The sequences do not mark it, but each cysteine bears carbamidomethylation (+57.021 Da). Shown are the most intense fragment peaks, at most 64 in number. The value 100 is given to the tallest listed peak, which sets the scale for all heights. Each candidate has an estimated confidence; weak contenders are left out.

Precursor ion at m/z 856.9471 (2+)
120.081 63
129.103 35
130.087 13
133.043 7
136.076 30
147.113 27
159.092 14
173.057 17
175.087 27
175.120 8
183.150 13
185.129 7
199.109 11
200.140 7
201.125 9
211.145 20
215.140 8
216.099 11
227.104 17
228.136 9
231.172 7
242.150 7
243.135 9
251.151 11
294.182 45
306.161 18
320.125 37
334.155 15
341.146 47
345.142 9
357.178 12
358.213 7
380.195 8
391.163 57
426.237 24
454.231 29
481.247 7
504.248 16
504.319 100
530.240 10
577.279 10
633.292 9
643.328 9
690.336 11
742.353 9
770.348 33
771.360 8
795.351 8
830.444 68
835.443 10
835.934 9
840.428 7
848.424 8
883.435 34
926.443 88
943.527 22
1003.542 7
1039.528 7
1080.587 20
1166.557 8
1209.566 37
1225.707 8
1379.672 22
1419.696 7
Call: (carb)-EFALEHLPNDPLFK - 90%
Precursor error: +13.2 ppm
Matched intensity: 57%
Backbone bonds with an ion: 10 of 13
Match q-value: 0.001
Taxon: Nematostella vectensis
Measured neutral mass: 1711.880 Da
Residues the ladder does not order: P8-D10, P11-L12
Peak identities: 120.081 F immonium, 129.103 y1-H2O+, 130.087 y1-NH3+, 147.113 y1+, 173.057 b1+, 183.150 internal-LP-CO, 185.129 internal-AL, 211.145 internal-LP, 215.140 internal-LE-CO, 243.135 internal-LE, 251.151 internal-HL, 294.182 y2+, 320.125 b2+, 358.213 internal-PLF, 380.195 internal-LEH, 391.163 b3+, 504.248 b4+, 504.319 y4+, 633.292 b5+, 742.353 a6+, 770.348 b6+, 830.444 y7+, 848.424 precursor-NH3++, 883.435 b7+, 943.527 y8+, 1080.587 y9+, 1209.566 b10+, 1419.696 b12+

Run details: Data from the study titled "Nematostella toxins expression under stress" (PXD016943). Origin (species): Nematostella vectensis. Recorded for this sample: material: whole polyps (3 females pooled); strain: North Carolina population; treatment: control (20 °C, normal conditions). Proteins were cut into peptides with trypsin. Spectra were recorded on Q Exactive using HCD fragmentation.